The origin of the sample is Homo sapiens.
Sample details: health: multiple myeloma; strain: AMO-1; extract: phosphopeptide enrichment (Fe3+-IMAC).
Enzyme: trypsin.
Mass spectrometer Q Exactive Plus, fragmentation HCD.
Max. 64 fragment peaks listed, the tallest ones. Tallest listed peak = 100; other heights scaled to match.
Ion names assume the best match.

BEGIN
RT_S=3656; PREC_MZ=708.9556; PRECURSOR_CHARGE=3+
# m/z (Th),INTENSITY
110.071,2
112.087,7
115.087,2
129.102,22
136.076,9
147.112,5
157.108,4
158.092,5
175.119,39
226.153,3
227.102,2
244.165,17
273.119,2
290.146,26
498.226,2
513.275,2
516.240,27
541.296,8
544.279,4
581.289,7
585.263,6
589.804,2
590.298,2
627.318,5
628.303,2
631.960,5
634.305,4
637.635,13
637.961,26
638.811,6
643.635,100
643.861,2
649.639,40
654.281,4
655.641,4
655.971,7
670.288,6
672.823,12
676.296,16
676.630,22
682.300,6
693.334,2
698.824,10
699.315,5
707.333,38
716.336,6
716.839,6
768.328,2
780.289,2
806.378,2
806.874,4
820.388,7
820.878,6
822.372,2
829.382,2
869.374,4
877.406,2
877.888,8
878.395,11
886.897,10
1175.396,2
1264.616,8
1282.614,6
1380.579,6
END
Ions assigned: y1+ (175.119), y4+ (516.240), y2+ (290.146), precursor-H3PO4+++ isotope (676.630), precursor-H3PO4+++ (676.296), b11-H3PO4++ (672.823), immonium Y (136.076), immonium R-NH3 (112.087), b9++ (581.289), y5-H3PO4+ (585.263), y1-NH3+ (158.092), b5+ (627.318), b14-H3PO4++ (869.374), y1-H2O+ (157.108), b7+ (877.406), y4-H2O+ (498.226), b4+ (513.275), y2-NH3+ (273.119)
Peptide: RENLNSYQRNS(ph)S(ph)PEDR - 98%
Modified residues: phosphorylation on S11 and phosphorylation on S12
Elemental formula: C78H127N29O37P2
Precursor mass error: +1.3 ppm
Intensity explained: 31%
Backbone bonds with an ion: 7 of 15
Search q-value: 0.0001
Observed mass: 2123.845 Da
Stretches of unproven order: R1-L4, S6-Y7, Q8-R9, N10-S12, P13-E14